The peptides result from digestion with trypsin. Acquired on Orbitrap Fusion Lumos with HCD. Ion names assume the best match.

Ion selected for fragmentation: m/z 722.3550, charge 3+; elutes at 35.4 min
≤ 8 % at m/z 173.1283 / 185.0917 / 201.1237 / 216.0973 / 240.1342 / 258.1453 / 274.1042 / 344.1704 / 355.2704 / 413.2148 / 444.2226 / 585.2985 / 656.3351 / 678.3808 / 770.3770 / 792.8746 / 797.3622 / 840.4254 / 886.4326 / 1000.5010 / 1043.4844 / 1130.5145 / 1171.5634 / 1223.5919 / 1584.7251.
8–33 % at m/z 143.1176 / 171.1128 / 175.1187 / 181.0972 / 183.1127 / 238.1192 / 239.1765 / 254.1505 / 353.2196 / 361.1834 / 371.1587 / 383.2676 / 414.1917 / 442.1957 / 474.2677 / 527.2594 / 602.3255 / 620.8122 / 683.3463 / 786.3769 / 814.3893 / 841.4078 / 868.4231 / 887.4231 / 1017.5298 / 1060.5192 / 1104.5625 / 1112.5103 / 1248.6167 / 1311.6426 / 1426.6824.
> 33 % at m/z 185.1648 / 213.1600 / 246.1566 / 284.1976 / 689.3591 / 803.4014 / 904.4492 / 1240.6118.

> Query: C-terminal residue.
R (arginine).

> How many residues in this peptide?
It has 21 residues.

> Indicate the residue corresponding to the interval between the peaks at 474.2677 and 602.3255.
The interval measures 128.0578 and matches glutamine (Q), residue mass 128.0586.

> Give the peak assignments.
143.1176: a2; 171.1128: b2; 173.1283: SI-28 internal; 175.1187: y1; 181.0972: y3^2; 183.1127: SI-18 internal; 185.1648: LV-28 internal; 201.1237: SI internal; 213.1600: LV internal; 216.0973: TN internal; 246.1566: y2; 274.1042: GSE internal; 284.1976: b3; 355.2704: a4; 361.1834: y3; 383.2676: b4; 474.2677: y4; 585.2985: y5-17; 602.3255: y5; 689.3591: y6; 786.3769: y7-17; 803.4014: y7; 886.4326: y8-18; 887.4231: y8-17; 904.4492: y8; 1000.5010: y9-17; 1017.5298: y9; 1043.4844: b11-18; 1104.5625: y10; 1130.5145: b12-18; 1248.6167: y12

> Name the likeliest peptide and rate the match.
VALVC[Carbamidomethyl]TGSEGSSITNSQLDAR
Chance of being right: 99%
Runners-up: none close

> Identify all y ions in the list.
y1, y2, y3, y4, y5, y6, y7, y8, y9, y10 and y12.

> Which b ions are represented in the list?
b2, b3 and b4.

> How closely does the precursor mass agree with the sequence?
The mass error is +0.1 ppm, as the calculated m/z is 722.3549.

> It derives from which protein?
Long-chain fatty acid transport protein 5 (Slc27a5, Q4LDG0), residues 130 to 150.